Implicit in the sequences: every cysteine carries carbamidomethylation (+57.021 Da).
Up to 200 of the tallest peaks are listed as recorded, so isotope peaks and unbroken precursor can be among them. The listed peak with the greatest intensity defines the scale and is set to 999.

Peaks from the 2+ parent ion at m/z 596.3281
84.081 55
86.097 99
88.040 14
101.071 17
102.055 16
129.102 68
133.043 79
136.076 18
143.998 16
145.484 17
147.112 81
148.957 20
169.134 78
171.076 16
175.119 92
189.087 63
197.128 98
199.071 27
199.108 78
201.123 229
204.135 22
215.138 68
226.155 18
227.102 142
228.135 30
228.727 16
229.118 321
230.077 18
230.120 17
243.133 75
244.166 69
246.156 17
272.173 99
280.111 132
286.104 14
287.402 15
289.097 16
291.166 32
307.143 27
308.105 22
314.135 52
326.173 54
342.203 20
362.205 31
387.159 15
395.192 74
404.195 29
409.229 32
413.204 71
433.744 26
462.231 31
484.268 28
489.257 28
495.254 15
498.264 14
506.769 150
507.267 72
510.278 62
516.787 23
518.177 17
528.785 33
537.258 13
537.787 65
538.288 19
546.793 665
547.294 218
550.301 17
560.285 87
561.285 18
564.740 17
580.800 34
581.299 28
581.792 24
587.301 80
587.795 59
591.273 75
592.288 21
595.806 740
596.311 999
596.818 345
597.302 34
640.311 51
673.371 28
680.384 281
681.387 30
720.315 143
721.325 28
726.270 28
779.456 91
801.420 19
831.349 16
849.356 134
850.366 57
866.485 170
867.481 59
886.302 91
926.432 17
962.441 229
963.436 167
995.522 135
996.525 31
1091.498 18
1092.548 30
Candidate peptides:
1. VPESVGLTHPR (prob. 99%)
Precursor mass error: +0.7 ppm
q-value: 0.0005
Measured neutral mass: 1190.642 Da
Assignments:
175.119  y1+
272.173  y2+
409.229  y3+
510.278  y4+
680.384  y6+
779.456  y7+
866.485  y8+
433.744  y8++
995.522  y9+
498.264  y9++
546.793  y10++
197.128  b2+
326.173  b3+
413.204  b4+
489.257  y9-H2O++
537.787  y10-H2O++
395.192  b4-H2O+
169.134  a2+
314.135  int(PES)
86.097  immonium L/I
102.055  immonium E
538.288  y10-H2O++ 13C
547.294  y10++ 13C
681.387  y6+ 13C
867.481  y8+ 13C
996.525  y9+ 13C

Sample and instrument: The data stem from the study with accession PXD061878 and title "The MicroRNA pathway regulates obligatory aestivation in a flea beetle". This one is from Psylliodes chrysocephalus. Sample details: material: whole body, adult females (pool of 4). The enzyme used for digestion was trypsin. Instrument: Q Exactive (fragmentation by HCD).